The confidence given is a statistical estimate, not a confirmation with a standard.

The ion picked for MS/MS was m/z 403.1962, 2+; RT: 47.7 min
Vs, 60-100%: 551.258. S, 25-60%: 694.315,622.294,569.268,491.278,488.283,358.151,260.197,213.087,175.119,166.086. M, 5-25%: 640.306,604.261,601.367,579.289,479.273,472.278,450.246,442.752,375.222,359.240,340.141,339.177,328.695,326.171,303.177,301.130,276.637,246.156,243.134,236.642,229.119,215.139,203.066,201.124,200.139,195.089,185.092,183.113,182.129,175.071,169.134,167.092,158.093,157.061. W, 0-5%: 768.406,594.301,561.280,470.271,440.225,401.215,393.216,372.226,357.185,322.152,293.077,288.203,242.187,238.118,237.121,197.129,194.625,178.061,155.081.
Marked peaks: 166.086 y1, 237.121 y2, 357.185 b3, 569.268 b5, 640.306 b6, 339.177 b3-H2O, 551.258 b5-H2O, 622.294 b6-H2O, 440.225 int. ARPD
Peptide call: EARPDAF
Assignment confidence: high, 90%
Other contenders: none close
Modifications: none | Theoretical neutral mass: 804.3766 Da | Intensity explained: 30% | Bond coverage: 3 of 6 | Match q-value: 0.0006 | Source protein: Transcription antitermination protein NusB (nusB, Q5LSK4)

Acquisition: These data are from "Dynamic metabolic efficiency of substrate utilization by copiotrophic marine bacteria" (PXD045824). The study covers Alteromonas macleodii and Ruegeria pomeroyi DSS-3. Sample conditions: strain: DSS-3; material: cells; medium: acetate. Digested with trypsin. Recorded on Orbitrap Fusion.